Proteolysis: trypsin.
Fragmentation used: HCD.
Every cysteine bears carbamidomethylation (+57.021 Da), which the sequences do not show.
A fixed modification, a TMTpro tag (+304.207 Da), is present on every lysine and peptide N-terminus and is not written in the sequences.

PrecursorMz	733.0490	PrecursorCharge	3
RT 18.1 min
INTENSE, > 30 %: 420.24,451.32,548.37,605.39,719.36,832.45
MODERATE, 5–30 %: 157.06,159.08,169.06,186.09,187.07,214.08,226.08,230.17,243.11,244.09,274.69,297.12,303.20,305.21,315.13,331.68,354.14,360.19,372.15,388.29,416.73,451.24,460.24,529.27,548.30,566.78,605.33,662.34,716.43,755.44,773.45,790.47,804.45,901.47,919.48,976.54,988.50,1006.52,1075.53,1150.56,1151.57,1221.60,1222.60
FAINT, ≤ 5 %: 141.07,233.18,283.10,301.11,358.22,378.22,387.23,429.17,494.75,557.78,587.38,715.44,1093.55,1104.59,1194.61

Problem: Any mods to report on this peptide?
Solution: Yes, specifically deamidation on N1.

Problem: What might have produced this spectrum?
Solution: N(deam)QGGGLSSSGAGEGQGPK, probability 98%

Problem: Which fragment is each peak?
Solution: internal GE-CO at 159.08; internal GE-H2O at 169.06; internal QG at 186.09; internal GE at 187.07; internal GEG-H2O at 226.08; internal QGG at 243.11; internal GEG at 244.09; y2++ at 274.69; internal EGQ-H2O at 297.12; y3++ at 303.20; cleaved tag at 305.21; internal EGQ at 315.13; internal GEGQ at 372.15; y5-NH3++ at 387.23; b1 at 420.24; y1 at 451.32; b2 at 548.30; y2 at 548.37; y3-H2O at 587.38; b3 at 605.33; y3 at 605.39; b4 at 662.34; y4-H2O at 715.44; y4-NH3 at 716.43; b5 at 719.36; y5-NH3 at 773.45; y5 at 790.47; a6 at 804.45; b6 at 832.45; b7-H2O at 901.47; b7 at 919.48; y7 at 976.54; b8-H2O at 988.50; b8 at 1006.52; b9-H2O at 1075.53; b9 at 1093.55; y9 at 1104.59; b10 at 1150.56; b10 M+1 at 1151.57; b11 at 1221.60; b11 M+1 at 1222.60

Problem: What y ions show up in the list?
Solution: y1, y2, y3, y5, y7 and y9.

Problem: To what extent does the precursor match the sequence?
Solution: The theoretical m/z is 733.0495, which gives an error of -0.7 ppm.